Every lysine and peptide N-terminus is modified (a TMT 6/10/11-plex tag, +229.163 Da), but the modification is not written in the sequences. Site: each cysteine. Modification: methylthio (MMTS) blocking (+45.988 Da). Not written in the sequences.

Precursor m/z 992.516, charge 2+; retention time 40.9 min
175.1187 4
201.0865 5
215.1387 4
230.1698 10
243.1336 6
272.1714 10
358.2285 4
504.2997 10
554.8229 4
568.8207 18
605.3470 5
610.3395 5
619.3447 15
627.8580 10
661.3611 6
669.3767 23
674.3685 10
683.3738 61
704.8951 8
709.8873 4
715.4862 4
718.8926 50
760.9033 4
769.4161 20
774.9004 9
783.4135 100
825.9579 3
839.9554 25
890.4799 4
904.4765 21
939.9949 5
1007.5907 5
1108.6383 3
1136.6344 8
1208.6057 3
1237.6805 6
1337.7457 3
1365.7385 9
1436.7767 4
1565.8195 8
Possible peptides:
  QKYEETQAELEAS (confidence 99%)
Modifications: only the fixed ones
Chemical formula: C80[13C]8H140N18[15N]2O31
Monoisotopic mass: 1983.0202 Da
Intensity explained: 75%
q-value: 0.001
Source protein: Myosin-4 (Myh4, Q5SX39)
Protein positions: 1462-1474
Protein's organism: Mus musculus
Peptide ends: one end was not made by the enzyme
Order taken from the database: Y3-E4
Marked peaks:
- b_9^2, 783.4135
- b_7^2, 683.3738
- b_8^2, 718.8926
- b_10^2, 839.9554
- b_11^2, 904.4765
- b_6^2, 619.3447
- b_7-H2O^2, 674.3685
- intact tag, 230.1698
- b_7, 1365.7385
- b_9-NH3^2, 774.9004
- b_5, 1136.6344
- b_9, 1565.8195
- internal EL, 243.1336
- b_6, 1237.6805
- b_6-H2O^2, 610.3395
- b_12^2, 939.9949
- b_4, 1007.5907
- internal AE, 201.0865
- b_2, 715.4862
- b_1, 358.2285
- internal EL-CO, 215.1387
- b_8-H2O^2, 709.8873
- b_8, 1436.7767
- a_5, 1108.6383
- a_7, 1337.7457

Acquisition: The biological material was derived from Mus musculus. Sample conditions: strain: C57BL/6J; material: quadriceps muscle; extract: TiO2 phosphopeptide enrichment (acetyl-lysine flow-through); sex: female; mixed groups: young, aged, aged + Corylin, pooled reference. enzyme=trypsin. Note that the instrument was Orbitrap Fusion Lumos.